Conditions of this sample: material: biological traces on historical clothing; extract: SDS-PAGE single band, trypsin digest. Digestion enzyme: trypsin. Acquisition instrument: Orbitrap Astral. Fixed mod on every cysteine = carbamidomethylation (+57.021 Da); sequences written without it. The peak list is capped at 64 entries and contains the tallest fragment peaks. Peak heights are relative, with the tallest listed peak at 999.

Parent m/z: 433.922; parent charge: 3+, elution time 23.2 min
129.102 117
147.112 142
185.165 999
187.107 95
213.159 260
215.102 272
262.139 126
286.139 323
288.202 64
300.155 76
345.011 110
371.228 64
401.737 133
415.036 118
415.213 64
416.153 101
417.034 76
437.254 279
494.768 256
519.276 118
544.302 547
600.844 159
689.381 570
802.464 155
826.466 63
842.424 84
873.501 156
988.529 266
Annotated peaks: {"147.112": "y1 +K", "262.139": "y2 +D", "519.276": "y4 +KE", "689.381": "y6 +GL", "802.464": "y7 +L", "401.737": "y7++", "873.501": "y8 +A", "437.254": "y8++", "988.529": "y9 +D", "494.768": "y9++", "544.302": "y10++ +V", "600.844": "y11++ +L", "213.159": "b2 +VL", "129.102": "y1-H2O", "185.165": "a2", "187.107": "internal VD-CO", "215.102": "internal VD", "286.139": "internal VDA", "300.155": "internal DAL", "371.228": "internal LKE"}
Top hit: VLVDALGLKEDK (99%)
Monoisotopic mass: 1298.7446 Da
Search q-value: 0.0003
Neutral mass: 1298.744 Da
Stretches of unproven order: G7-L8, K9-E10